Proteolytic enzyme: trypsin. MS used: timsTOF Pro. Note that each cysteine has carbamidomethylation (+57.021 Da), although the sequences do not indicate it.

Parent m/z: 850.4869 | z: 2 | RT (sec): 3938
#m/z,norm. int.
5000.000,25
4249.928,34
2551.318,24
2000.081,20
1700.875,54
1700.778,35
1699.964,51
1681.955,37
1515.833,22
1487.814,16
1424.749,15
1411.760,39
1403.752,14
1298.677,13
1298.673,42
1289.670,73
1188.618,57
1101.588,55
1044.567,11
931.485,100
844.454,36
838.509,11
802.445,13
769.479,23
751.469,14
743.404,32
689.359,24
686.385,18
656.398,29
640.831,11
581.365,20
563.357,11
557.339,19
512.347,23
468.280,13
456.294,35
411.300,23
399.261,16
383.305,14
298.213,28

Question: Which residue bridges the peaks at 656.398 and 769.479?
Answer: The gap amounts to 113.081; the matching residue is leucine or isoleucine (L/I) at residue mass 113.084.

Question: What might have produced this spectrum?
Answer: IAILTSGLSTGETPIAR
Match confidence: near certain

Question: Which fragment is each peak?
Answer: 298.213 = b3 | 399.261 = internal AILT | 411.300 = b4 | 456.294 = y4 | 512.347 = b5 | 557.339 = y5 | 581.365 = b6-H2O | 656.398 = b7 | 686.385 = y6 | 743.404 = y7 | 751.469 = b8-H2O | 769.479 = b8 | 838.509 = b9-H2O | 844.454 = y8 | 931.485 = y9 | 1044.567 = y10 | 1101.588 = y11 | 1188.618 = y12 | 1289.670 = y13 | 1515.833 = y15 | 1699.964 = precursor

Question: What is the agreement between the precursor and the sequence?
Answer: The computed m/z is 850.4831; the error is therefore +4.5 ppm.